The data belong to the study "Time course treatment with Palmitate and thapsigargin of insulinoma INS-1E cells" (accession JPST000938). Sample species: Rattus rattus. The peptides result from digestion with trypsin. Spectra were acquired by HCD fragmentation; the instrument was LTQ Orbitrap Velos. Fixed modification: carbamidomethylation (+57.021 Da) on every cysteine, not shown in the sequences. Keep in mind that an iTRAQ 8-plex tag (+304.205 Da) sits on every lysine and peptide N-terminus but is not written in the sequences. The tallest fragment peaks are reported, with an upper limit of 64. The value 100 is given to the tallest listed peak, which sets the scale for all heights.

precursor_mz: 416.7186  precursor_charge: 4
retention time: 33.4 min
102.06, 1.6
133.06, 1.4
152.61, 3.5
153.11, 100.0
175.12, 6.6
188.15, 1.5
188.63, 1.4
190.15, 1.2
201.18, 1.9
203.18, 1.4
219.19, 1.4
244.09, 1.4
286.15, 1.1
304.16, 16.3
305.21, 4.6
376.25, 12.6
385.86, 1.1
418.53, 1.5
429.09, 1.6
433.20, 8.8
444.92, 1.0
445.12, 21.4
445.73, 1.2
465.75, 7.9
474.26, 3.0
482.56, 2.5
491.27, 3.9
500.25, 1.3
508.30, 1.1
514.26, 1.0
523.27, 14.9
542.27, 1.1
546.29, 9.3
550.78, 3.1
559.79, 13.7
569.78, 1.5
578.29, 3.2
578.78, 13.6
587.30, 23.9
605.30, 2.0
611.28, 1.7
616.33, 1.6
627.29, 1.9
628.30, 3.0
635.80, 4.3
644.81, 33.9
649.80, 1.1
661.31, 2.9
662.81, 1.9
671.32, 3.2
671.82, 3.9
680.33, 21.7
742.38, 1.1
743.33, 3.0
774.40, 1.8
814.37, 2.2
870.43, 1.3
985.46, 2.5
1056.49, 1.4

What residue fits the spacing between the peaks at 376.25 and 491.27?
Gap 115.02: aspartate (D), residue mass 115.03.

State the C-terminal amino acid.
Arginine (R)

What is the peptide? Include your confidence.
ADQDRLDLEER (prob. 99%)

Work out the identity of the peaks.
y10(2+) at 644.81; y9(2+) at 587.30; y2 at 304.16; y8(2+) at 523.27; b7(2+) at 559.79; y9-NH3(2+) at 578.78; b1 at 376.25; y4 at 546.29; y3 at 433.20; y7(2+) at 465.75; y1 at 175.12; whole tag at 305.21; y10-H2O(2+) at 635.80; b2 at 491.27; y9-H2O(2+) at 578.29; b7-H2O(2+) at 550.78; y5 at 661.31; y6 at 774.40; b8(2+) at 616.33; Imm-E at 102.06; DQ internal at 244.09; DRLD internal at 500.25; b5(2+) at 445.73; y2-H2O at 286.15; y8-H2O(2+) at 514.26

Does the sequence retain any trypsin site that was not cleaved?
The missed-cleavage count is 1, with no cut after R5.